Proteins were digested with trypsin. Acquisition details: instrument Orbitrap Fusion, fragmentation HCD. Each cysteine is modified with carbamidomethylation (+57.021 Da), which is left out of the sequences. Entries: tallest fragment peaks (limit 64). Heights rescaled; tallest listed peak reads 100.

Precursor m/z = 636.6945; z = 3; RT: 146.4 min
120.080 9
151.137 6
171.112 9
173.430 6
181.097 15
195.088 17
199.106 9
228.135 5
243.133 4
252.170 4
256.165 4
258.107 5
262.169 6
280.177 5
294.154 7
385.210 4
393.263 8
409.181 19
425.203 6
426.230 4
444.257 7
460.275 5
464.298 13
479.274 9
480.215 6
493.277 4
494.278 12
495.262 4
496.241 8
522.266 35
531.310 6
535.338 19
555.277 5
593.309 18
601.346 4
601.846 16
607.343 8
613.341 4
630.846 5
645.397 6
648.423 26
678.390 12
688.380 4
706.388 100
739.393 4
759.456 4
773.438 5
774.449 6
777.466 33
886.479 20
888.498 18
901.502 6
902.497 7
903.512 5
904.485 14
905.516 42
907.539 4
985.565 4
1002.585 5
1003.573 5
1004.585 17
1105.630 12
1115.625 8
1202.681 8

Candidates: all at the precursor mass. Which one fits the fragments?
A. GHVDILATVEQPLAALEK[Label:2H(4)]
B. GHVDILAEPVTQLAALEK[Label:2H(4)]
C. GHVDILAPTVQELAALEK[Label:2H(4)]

It's C: GHVDILAPTVQELAALEK[Label:2H(4)]. The b and y ion matches total 14 for A, 13 for B and 18 for C.

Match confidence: 0.99
What each peak is:
y(1)	151.137
y(2)	280.177
y(3)	393.263
y(4)	464.298
y(5)	535.338
y(6)	648.423
y(7)	777.466
y(8)	905.516
y(9)	1004.585
y(10)	1105.630
y(11)	1202.681
y(11)++	601.846
b(2)	195.088
b(3)	294.154
b(4)	409.181
b(5)	522.266
b(7)	706.388
b(9)	904.485
y(2)-H2O	262.169
y(7)-H2O	759.456
y(8)-NH3	888.498
y(8)-H2O++	444.257
y(9)-NH3++	494.278
b(7)-H2O	688.380
b(9)-H2O	886.479
b(10)-H2O++	493.277
a(7)	678.390
int(PT-CO)	171.112
int(PT-H2O)	181.097
int(PT)	199.106
int(VQ)	228.135
int(EL)	243.133
int(LAA)	256.165
int(QE)	258.107
int(PTVQ)	426.230
int(PTVQE)	555.277